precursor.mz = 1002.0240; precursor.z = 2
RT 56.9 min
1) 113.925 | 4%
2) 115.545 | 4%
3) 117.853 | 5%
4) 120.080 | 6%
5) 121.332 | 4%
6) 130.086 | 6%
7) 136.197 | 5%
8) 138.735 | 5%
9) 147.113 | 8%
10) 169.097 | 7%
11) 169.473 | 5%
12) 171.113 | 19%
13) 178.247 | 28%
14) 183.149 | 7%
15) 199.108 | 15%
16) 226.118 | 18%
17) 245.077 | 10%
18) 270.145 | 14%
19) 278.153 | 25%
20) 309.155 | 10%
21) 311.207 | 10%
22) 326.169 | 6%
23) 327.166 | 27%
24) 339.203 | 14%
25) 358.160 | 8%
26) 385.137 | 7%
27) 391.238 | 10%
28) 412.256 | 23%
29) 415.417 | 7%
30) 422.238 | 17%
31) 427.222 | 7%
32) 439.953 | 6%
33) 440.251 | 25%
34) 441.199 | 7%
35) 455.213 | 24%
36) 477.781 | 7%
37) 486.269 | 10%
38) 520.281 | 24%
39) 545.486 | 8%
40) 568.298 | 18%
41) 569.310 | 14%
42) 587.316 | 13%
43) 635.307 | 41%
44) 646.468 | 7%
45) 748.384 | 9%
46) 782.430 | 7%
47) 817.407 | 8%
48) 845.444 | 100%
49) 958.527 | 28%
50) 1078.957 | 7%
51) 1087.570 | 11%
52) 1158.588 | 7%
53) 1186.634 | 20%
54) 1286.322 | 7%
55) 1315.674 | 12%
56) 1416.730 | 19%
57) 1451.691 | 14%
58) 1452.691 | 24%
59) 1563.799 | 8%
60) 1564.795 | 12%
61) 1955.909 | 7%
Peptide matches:
- TPAGLFTEVELPIN[Deamidated]EIMK [99%]
Chemical formula: C91H147N19O29S
Monoisotopic mass: 2002.0333 Da
Error: +0.1 ppm
Explained intensity: 76%
Backbone bonds with an ion: 16 of 17
Observed mass: 2002.033 Da
Residues the ladder does not order: T1-P2
Interpreted peaks:
1) 113.925 | 4% = ?
2) 115.545 | 4% = ?
3) 117.853 | 5% = ?
4) 120.080 | 6% = immonium F
5) 121.332 | 4% = ?
6) 130.086 | 6% = y1-17
7) 136.197 | 5% = ?
8) 138.735 | 5% = ?
9) 147.113 | 8% = y1
10) 169.097 | 7% = int PA
11) 169.473 | 5% = ?
12) 171.113 | 19% = a2
13) 178.247 | 28% = ?
14) 183.149 | 7% = ?
15) 199.108 | 15% = b2
16) 226.118 | 18% = int PAG
17) 245.077 | 10% = int N[Deamidated]E
18) 270.145 | 14% = b3
19) 278.153 | 25% = y2
20) 309.155 | 10% = b4-18
21) 311.207 | 10% = ?
22) 326.169 | 6% = int PIN[Deamidated]
23) 327.166 | 27% = b4
24) 339.203 | 14% = int PAGL
25) 358.160 | 8% = int EVE
26) 385.137 | 7% = ?
27) 391.238 | 10% = y3
28) 412.256 | 23% = a5
29) 415.417 | 7% = ?
30) 422.238 | 17% = b5-18
31) 427.222 | 7% = ?
32) 439.953 | 6% = ?
33) 440.251 | 25% = b5
34) 441.199 | 7% = ?
35) 455.213 | 24% = int PIN[Deamidated]E
36) 477.781 | 7% = ?
37) 486.269 | 10% = int PAGLF
38) 520.281 | 24% = y4
39) 545.486 | 8% = ?
40) 568.298 | 18% = int PIN[Deamidated]EI
41) 569.310 | 14% = b6-18
42) 587.316 | 13% = b6
43) 635.307 | 41% = y5
44) 646.468 | 7% = ?
45) 748.384 | 9% = y6
46) 782.430 | 7% = ?
47) 817.407 | 8% = b8
48) 845.444 | 100% = y7
49) 958.527 | 28% = y8
50) 1078.957 | 7% = ?
51) 1087.570 | 11% = y9
52) 1158.588 | 7% = ?
53) 1186.634 | 20% = y10
54) 1286.322 | 7% = ?
55) 1315.674 | 12% = y11
56) 1416.730 | 19% = y12
57) 1451.691 | 14% = ?
58) 1452.691 | 24% = ?
59) 1563.799 | 8% = y13
60) 1564.795 | 12% = y13 iso1
61) 1955.909 | 7% = ?

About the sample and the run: organism=Prevotella intermedia ATCC 25611 = DSM 20706. Recorded for this sample: strain: ATCC 25611. Proteolysis: trypsin. Instrument | Orbitrap Fusion Lumos.